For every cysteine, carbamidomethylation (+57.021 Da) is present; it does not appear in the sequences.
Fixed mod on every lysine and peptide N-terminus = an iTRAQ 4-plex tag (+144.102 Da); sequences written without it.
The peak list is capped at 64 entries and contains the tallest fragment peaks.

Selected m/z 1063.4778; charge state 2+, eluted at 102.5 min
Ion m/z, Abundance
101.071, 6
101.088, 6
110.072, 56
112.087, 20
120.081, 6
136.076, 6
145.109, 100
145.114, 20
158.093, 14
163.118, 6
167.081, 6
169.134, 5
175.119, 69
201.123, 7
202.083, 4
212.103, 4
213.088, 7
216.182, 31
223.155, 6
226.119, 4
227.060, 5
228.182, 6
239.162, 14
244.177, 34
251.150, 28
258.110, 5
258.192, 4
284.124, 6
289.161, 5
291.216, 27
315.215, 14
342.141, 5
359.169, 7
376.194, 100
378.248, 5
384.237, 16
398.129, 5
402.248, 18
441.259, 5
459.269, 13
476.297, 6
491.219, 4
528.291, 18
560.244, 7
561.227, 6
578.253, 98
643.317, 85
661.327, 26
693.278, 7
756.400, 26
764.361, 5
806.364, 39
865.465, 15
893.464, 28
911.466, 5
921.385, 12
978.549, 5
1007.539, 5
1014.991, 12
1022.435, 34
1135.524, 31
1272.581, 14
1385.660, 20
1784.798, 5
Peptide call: VASGS(ph)DLHLTDIDSDSNR - confident, 98%
PTMs: phosphorylation on S5
Molecular formula: C80[13C]3H137N25[15N]O37P
Calculated mass: 2124.9447 Da
Error: -1.7 ppm
Explained intensity: 80%
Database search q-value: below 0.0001
Protein: Unconventional myosin-XVIIIa (Myo18a, Q9JMH9)
Species: Mus musculus
Precursor neutral mass: 2124.941 Da
Annotation: imm(H) 110.072; imm(R-NH3) 112.087; intact tag 145.109; y1-NH3 158.093; y1 175.119; internal-SN 202.083; a1 216.182; internal-LH-CO 223.155; b1 244.177; internal-LH 251.150; y2 289.161; b2 315.215; y3-NH3 359.169; y3 376.194; b3-H2O 384.237; b3 402.248; b4-H2O 441.259; b4 459.269; y4 491.219; b5-H3PO4 528.291; y5-H2O 560.244; y5-NH3 561.227; y5 578.253; b6-H3PO4 643.317; y6 693.278; b7-H3PO4 756.400; y7 806.364; b8-H3PO4 893.464; y8 921.385; y9 1022.435; y10 1135.524; y11 1272.581; y12 1385.660; y17-H3PO4 1784.798

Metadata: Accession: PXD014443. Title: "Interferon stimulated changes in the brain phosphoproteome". Sample source (organism): Mus musculus. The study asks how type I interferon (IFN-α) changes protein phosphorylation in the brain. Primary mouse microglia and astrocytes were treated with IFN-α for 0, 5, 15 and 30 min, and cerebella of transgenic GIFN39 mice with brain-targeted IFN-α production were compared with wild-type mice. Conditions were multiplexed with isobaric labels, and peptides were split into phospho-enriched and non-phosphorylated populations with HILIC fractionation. The sample: material: primary astrocytes; extract: singly phosphorylated peptides; fraction: 2. Proteolytic enzyme: trypsin. Instrument = Q Exactive.